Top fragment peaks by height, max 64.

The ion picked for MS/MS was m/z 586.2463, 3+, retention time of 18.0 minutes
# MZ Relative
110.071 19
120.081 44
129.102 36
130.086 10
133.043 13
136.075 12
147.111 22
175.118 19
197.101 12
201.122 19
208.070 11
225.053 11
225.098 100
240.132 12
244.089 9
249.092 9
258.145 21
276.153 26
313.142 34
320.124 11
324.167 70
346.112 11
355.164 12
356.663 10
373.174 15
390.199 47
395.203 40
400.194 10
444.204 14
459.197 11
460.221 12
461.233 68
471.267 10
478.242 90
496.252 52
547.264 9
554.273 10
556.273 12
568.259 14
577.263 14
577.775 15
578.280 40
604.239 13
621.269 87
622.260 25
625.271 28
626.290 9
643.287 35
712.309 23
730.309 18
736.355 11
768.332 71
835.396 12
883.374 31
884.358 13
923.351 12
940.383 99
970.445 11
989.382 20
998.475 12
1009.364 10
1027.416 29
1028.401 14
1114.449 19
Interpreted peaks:
m/z 147.111: y1+ +K
m/z 276.153: y2+ +E
m/z 390.199: y3+ +N
m/z 461.233: y4+ +A
m/z 621.269: y5+ +C[Carbamidomethyl]
m/z 768.332: y6+ +F
m/z 883.374: y7+ +D
m/z 940.383: y8+ +G
m/z 1027.416: y9+ +S
m/z 1114.449: y10+ +S
m/z 225.098: b2+ +SH
m/z 324.167: b3+ +V
m/z 395.203: b4+ +A
m/z 496.252: b5+ +T
m/z 643.287: b6+ +M[Oxidation]
m/z 730.309: b7+ +S
m/z 129.102: y1-H2O+
m/z 130.086: y1-NH3+
m/z 258.145: y2-H2O+
m/z 373.174: y3-NH3+
m/z 444.204: y4-NH3+
m/z 604.239: y5-NH3+
m/z 923.351: y8-NH3+
m/z 478.242: b5-H2O+
m/z 625.271: b6-H2O+
m/z 313.142: b6-H2O++
m/z 712.309: b7-H2O+
m/z 356.663: b7-H2O++
m/z 197.101: a2+
m/z 249.092: TM[Oxidation] internal
m/z 320.124: GDF internal
m/z 110.071: imm(H)
m/z 120.081: imm(F)
m/z 133.043: imm(C(cam))
Sequence: SHVATM[Oxidation]SSGDFC[Carbamidomethyl]ANEK, firm, 99%
Modified residues: oxidation on M6 and carbamidomethylation on C12
Precursor error: -1.2 ppm
Measured neutral mass: 1755.717 Da
Order not shown by the fragments: S1-H2

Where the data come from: Trophosome proteins extracted, separated by SDS-PAGE, in-gel trypsin digested; LC-MS/MS on LTQ Orbitrap; Mascot search against host and symbiont databases, emPAI quantitation. Cleaved with trypsin. Acquired on LTQ Orbitrap.